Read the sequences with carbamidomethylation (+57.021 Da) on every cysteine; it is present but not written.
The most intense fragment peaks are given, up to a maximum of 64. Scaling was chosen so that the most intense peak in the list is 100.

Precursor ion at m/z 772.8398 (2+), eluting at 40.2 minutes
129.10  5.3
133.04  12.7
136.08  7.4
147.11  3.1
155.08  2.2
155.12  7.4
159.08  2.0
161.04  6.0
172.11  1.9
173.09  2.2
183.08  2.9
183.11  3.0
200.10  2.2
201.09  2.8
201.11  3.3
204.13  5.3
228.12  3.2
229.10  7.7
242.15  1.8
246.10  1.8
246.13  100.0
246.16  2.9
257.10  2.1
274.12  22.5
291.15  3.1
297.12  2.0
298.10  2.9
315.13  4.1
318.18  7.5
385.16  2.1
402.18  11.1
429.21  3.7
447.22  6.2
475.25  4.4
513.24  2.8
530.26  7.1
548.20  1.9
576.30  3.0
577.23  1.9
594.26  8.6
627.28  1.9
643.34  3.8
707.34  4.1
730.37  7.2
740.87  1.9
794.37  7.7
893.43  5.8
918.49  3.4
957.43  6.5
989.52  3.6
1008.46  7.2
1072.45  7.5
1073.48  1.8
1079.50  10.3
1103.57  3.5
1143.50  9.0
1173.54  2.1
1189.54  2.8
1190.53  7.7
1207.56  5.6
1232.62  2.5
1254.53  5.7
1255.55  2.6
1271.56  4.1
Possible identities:
* CIQAN(deam)YSLM(ox)ENGK (prob. 0.99)
PTMs: deamidation on N5 and oxidation on M9; Molecular formula: C63H101N17O24S2; Theoretical neutral mass: 1543.6647 Da; Precursor mass error: +0.2 ppm; Intensity explained: 71%; Protein: Apolipoprotein D (APOD, P05090); Protein positions: 61-73; Measured neutral mass: 1543.665 Da; Order taken from the database: C1-I2, A4-N5
Ion assignments: y1 (147.11); y2 (204.13); y3 (318.18); y4 (447.22); y5 (594.26); y6 (707.34); y7 (794.37); y8 (957.43); y10 (1143.50); y11 (1271.56); b2 (274.12); b3 (402.18); y1-H2O (129.10); y4-H2O (429.21); y5-NH3 (577.23); y6-CH4SO (643.34); y7-CH4SO (730.37); y8-CH4SO (893.43); y9-CH4SO (1008.46); y10-CH4SO (1079.50); y11-CH4SO (1207.56); y11-NH3 (1254.53); y11-H2O 2+ (627.28); b3-NH3 (385.16); a1 (133.04); a2 (246.13); internal QA-CO (172.11); internal QA (200.10); internal IQ (242.15); internal QAN(deam) (315.13); imm(Y) (136.08)

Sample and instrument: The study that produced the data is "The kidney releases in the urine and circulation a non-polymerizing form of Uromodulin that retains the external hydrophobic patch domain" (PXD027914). In terms of species, the sample is from Homo sapiens. enzyme=trypsin. Spectra were acquired by HCD fragmentation.